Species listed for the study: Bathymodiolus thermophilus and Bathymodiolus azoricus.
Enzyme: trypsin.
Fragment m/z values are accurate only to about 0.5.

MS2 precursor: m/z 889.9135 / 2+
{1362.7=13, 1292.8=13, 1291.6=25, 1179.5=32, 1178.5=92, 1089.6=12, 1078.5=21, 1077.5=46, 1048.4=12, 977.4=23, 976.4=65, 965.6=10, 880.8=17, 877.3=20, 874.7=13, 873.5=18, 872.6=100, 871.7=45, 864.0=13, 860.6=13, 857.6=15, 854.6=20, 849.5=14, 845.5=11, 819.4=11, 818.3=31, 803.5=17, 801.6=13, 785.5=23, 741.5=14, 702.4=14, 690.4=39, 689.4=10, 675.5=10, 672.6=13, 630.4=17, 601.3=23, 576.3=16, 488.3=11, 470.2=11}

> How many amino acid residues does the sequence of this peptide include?
Residue count: 17.

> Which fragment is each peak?
576.3 = y5+; 690.4 = y6+; 818.3 = y7+; 976.4 = y9+; 1077.5 = y10+; 1178.5 = y11+; 1291.6 = y12+; 1362.7 = y13+; 488.3 = b5+; 601.3 = b6+; 702.4 = b7+; 803.5 = b8+; 1089.6 = b11+; 470.2 = b5-H2O+; 785.5 = b8-H2O+; 880.8 = precursor-H2O++; 819.4 = y7+ iso1; 977.4 = y9+ iso1; 1078.5 = y10+ iso1; 1179.5 = y11+ iso1; 1292.8 = y12+ iso1

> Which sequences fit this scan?
GMDIAITTSAQNNEDAK
Reliability: very high

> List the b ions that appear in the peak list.
b5, b6, b7, b8 and b11.

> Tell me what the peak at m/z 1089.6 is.
The signal at m/z 1089.6 is annotated b11+: the first 11 residues (GMDIAITTSAQ), charge 1+.

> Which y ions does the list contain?
y5, y6, y7, y9, y10, y11, y12 and y13.